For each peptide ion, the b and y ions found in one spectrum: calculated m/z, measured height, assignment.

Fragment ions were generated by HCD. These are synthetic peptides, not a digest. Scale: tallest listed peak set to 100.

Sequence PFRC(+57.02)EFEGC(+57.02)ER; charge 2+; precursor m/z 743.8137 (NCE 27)
	175.119 : 79 (y1)
	245.128 : 7 (b2)
	304.162 : 8 (y2)
	401.230 : 29 (b3)
	521.214 : 100 (y4)
	561.260 : 6 (b4)
	592.237 : 6 (b9(2+))
	621.753 : 29 (y9(2+))
	656.758 : 10 (b10(2+))
	690.303 : 40 (b5)
	695.287 : 13 (y10(2+))
	797.325 : 43 (y6)
	837.371 : 8 (b6)
	926.367 : 12 (y7)
	966.414 : 75 (b7)
	1023.435 : 11 (b8)
	1086.398 : 45 (y8)
	1183.466 : 12 (b9)
	1312.509 : 49 (b10)

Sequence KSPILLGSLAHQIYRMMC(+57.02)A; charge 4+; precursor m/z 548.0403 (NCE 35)
	157.097 : 2 (b3(2+))
	216.134 : 6 (b2)
	250.086 : 25 (y2)
	270.181 : 6 (b5(2+))
	313.187 : 4 (b3)
	326.723 : 2 (b6(2+))
	381.126 : 4 (y3)
	426.271 : 61 (b4)
	512.167 : 1 (y4)
	539.355 : 100 (b5)
	559.998 : 1 (b15(3+))
	605.270 : 27 (y9(2+))
	640.788 : 13 (y10(2+))
	652.439 : 3 (b6)
	668.268 : 8 (y5)
	697.331 : 9 (y11(2+))
	700.702 : 1 (b18(3+))
	709.461 : 1 (b7)
	740.846 : 14 (y12(2+))
	769.357 : 70 (y13(2+))
	796.493 : 2 (b8)
	825.899 : 23 (y14(2+))
	831.331 : 12 (y6)
	882.441 : 2 (y15(2+))
	944.415 : 13 (y7)
	1072.474 : 17 (y8)
	1209.533 : 6 (y9)
	1280.570 : 2 (y10)

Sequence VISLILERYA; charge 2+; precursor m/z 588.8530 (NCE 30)
	213.160 : 29 (b2)
	253.118 : 3 (y2)
	300.192 : 16 (b3)
	409.219 : 6 (y3)
	413.276 : 6 (b4)
	526.360 : 3 (b5)
	538.262 : 16 (y4)
	651.346 : 44 (y5)
	764.430 : 40 (y6)
	877.514 : 12 (y7)
	924.588 : 4 (b8)
	964.546 : 100 (y8)
	1077.630 : 5 (y9)

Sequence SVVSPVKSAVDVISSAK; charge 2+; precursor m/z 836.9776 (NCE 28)
	147.113 : 40 (y1)
	187.108 : 60 (b2)
	218.150 : 20 (y2)
	286.176 : 40 (b3)
	373.208 : 40 (b4)
	392.214 : 40 (y4)
	584.832 : 20 (b12(2+))
	604.366 : 40 (y6)
	650.877 : 100 (y13(2+))
	694.393 : 100 (y14(2+))
	743.927 : 60 (y15(2+))
	976.531 : 60 (y10)
	1104.626 : 40 (y11)
	1300.747 : 60 (y13)
	1387.779 : 40 (y14)

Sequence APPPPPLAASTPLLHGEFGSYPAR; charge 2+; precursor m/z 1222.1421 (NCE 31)
	169.097 : 18 (b2)
	175.119 : 2 (y1)
	266.150 : 11 (b3)
	343.209 : 3 (y3)
	363.203 : 8 (b4)
	460.255 : 1 (b5)
	506.272 : 1 (y4)
	650.326 : 2 (y6)
	741.429 : 1 (b8)
	797.394 : 4 (y7)
	983.458 : 6 (y9)
	992.518 : 7 (y19(2+))
	1041.044 : 57 (y20(2+))
	1089.571 : 55 (y21(2+))
	1120.517 : 7 (y10)
	1138.097 : 100 (y22(2+))
	1186.624 : 14 (y23(2+))
	1233.601 : 2 (y11)
	1443.738 : 15 (y13)
	1544.786 : 3 (y14)
	1631.818 : 5 (y15)
	1702.855 : 5 (y16)
	1773.892 : 3 (y17)
	1886.976 : 1 (y18)
	1984.029 : 5 (y19)

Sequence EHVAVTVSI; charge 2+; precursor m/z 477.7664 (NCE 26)
	110.071 : 1 (H immonium)
	132.102 : 38 (y1)
	219.134 : 100 (y2)
	267.109 : 8 (b2)
	318.202 : 2 (y3)
	319.169 : 3 (b6(2+))
	366.177 : 11 (b3)
	368.703 : 3 (b7(2+))
	412.219 : 6 (b8(2+))
	437.214 : 11 (b4)
	536.283 : 23 (b5)
	637.330 : 36 (b6)
	736.399 : 29 (b7)
	823.431 : 19 (b8)

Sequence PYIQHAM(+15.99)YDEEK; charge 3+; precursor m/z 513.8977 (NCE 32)
	147.113 : 42 (y1)
	261.123 : 55 (b2)
	276.155 : 44 (y2)
	320.166 : 37 (b5(2+))
	355.685 : 20 (b6(2+))
	374.207 : 11 (b3)
	405.198 : 24 (y3)
	429.202 : 20 (b7(2+))
	502.266 : 17 (b4)
	519.714 : 57 (y8(2+))
	520.225 : 25 (y4)
	568.247 : 44 (b9(2+))
	583.743 : 20 (y9(2+))
	632.769 : 11 (b10(2+))
	639.325 : 12 (b5)
	640.285 : 69 (y10(2+))
	683.288 : 28 (y5)
	710.362 : 3 (b6)
	721.816 : 100 (y11(2+))
	830.324 : 26 (y6)
	857.397 : 7 (b7)
	901.361 : 38 (y7)
	1038.420 : 51 (y8)
	1135.488 : 6 (b9)
	1166.478 : 6 (y9)
	1264.530 : 3 (b10)

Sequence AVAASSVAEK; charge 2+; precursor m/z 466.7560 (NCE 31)
	147.113 : 10 (y1)
	171.113 : 46 (b2)
	242.150 : 15 (b3)
	276.155 : 5 (y2)
	313.187 : 2 (b4)
	347.193 : 14 (y3)
	446.261 : 3 (y4)
	487.251 : 2 (b6)
	533.293 : 7 (y5)
	620.325 : 27 (y6)
	691.362 : 29 (y7)
	762.399 : 100 (y8)
	861.468 : 1 (y9)

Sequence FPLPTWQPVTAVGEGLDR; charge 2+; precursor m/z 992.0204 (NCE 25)
	175.119 : 6 (y1)
	245.128 : 12 (b2)
	358.213 : 12 (b3)
	646.315 : 6 (y6)
	742.392 : 6 (b6)
	813.418 : 100 (y15(2+))
	869.960 : 31 (y16(2+))
	870.451 : 38 (b7)
	918.486 : 12 (y17(2+))
	1113.590 : 62 (y11)
	1241.648 : 19 (y12)
	1625.828 : 19 (y15)